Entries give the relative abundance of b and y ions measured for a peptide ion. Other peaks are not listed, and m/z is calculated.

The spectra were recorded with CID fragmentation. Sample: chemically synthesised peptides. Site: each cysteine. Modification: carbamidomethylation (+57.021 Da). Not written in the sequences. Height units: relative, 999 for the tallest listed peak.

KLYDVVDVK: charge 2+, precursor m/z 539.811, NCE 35
242.1863=30 [b2] 246.1812=569 [y2]
361.2082=40 [y3] 405.2496=30 [b3]
417.2238=10 [b7²⁺] 460.2766=30 [y4]
520.2766=90 [b4] 559.3450=110 [y5]
619.3450=40 [b5] 674.3719=60 [y6]
718.4134=40 [b6] 833.4404=999 [b7]
837.4352=310 [y7] 932.5088=90 [b8]
950.5193=260 [y8]

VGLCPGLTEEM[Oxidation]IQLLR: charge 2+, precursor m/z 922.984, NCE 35
270.1812=10 [b3] 288.2030=30 [y2]
401.2871=60 [y3] 430.2119=160 [b4]
529.3456=90 [y4] 584.2861=40 [b6]
642.4297=60 [y5] 659.8554=30 [y11²⁺]
697.3702=140 [b7] 708.3818=270 [y12²⁺]
788.3971=599 [y13²⁺] 789.4651=120 [y6]
798.4178=50 [b8] 844.9391=50 [y14²⁺]
873.4499=50 [y15²⁺] 1047.5503=170 [y8]
1056.5031=30 [b10] 1148.5980=400 [y9]
1203.5385=30 [b11] 1261.6820=60 [y10]
1316.6224=50 [b12] 1318.7035=60 [y11]
1415.7562=999 [y12] 1444.6810=50 [b13]
1557.7651=30 [b14] 1575.7870=10 [y13]
1670.8492=50 [b15]

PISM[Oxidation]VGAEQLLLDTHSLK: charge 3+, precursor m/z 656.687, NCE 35
211.1441=30 [b2] 298.1761=20 [b3]
347.2289=40 [y3] 407.2269=30 [y7²⁺]
445.2115=30 [b4] 463.7689=60 [y8²⁺]
484.2878=30 [y4] 520.3110=20 [y9²⁺]
544.2800=70 [b5] 584.3402=20 [y10²⁺]
585.3355=80 [y5] 601.3014=10 [b6]
648.8615=20 [y11²⁺] 672.3385=30 [b7]
684.3801=20 [y12²⁺] 700.3624=190 [y6]
712.8908=170 [y13²⁺] 762.4250=90 [y14²⁺]
801.3811=40 [b8] 811.4163=30 [b15²⁺]
813.4465=280 [y7] 835.9427=50 [y15²⁺]
854.9324=30 [b16²⁺] 879.4587=999 [y16²⁺]
911.4744=30 [b17²⁺] 926.5306=180 [y8]
929.4397=170 [b9] 936.0008=90 [y17²⁺]
1039.6146=50 [y9] 1042.5238=100 [b10]
1155.6078=20 [b11]

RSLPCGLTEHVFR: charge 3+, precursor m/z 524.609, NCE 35
175.1190=182 [y1] 211.1315=23 [y3²⁺]
227.6423=114 [b4²⁺] 244.1404=68 [b2]
279.6610=204 [y4²⁺] 307.6576=68 [b5²⁺]
322.1874=227 [y2] 336.1683=68 [b6²⁺]
344.1823=45 [y5²⁺] 357.2245=250 [b3]
392.7104=182 [b7²⁺] 394.7061=182 [y6²⁺]
421.2558=227 [y3] 443.2342=159 [b8²⁺]
451.2481=204 [y7²⁺] 454.2773=68 [b4]
479.7589=204 [y8²⁺] 507.7555=999 [b9²⁺]
558.3147=340 [y4] 559.7742=136 [y9²⁺]
576.2849=182 [b10²⁺] 608.3006=114 [y10²⁺]
614.3079=136 [b5] 625.8192=272 [b11²⁺]
664.8427=136 [y11²⁺] 671.3293=386 [b6]
687.3573=318 [y5] 699.3533=114 [b12²⁺]
708.3586=68 [y12²⁺] 784.4134=204 [b7]
788.4050=386 [y6] 885.4611=91 [b8]
901.4890=114 [y7] 958.5105=23 [y8]
1014.5037=68 [b9]

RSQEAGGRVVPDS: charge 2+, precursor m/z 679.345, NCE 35
318.1296=30 [y3] 421.7150=50 [b8²⁺]
471.2492=30 [b9²⁺] 501.2416=40 [b4]
520.7834=90 [b10²⁺] 569.3098=10 [b11²⁺]
626.8233=999 [b12²⁺] 857.4476=40 [y9]
1201.5808=20 [y12]